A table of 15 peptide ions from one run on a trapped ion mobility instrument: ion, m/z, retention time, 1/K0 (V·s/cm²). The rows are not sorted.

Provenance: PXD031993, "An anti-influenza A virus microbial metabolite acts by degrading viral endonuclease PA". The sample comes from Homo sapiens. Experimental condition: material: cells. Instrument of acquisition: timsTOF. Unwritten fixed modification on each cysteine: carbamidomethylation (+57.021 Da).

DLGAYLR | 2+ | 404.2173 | 41.4 min | 0.783
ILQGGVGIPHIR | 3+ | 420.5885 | 40.1 min | 0.782
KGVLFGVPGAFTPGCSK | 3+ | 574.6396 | 55.3 min | 0.793
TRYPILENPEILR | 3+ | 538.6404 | 51.0 min | 0.879
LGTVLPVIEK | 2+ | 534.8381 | 51.1 min | 0.867
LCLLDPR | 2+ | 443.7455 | 40.8 min | 0.836
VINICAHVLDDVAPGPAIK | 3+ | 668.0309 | 59.2 min | 0.898
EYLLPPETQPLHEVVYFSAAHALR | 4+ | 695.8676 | 74.0 min | 0.989
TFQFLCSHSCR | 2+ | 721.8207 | 33.9 min | 1.032
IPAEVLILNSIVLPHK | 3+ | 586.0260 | 81.3 min | 0.881
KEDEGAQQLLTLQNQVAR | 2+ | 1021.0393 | 44.2 min | 1.178
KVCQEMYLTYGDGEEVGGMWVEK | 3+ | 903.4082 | 58.2 min | 0.996
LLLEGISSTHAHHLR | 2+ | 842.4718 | 25.4 min | 1.189
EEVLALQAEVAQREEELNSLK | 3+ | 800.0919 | 64.8 min | 0.994
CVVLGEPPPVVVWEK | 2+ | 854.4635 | 69.3 min | 1.076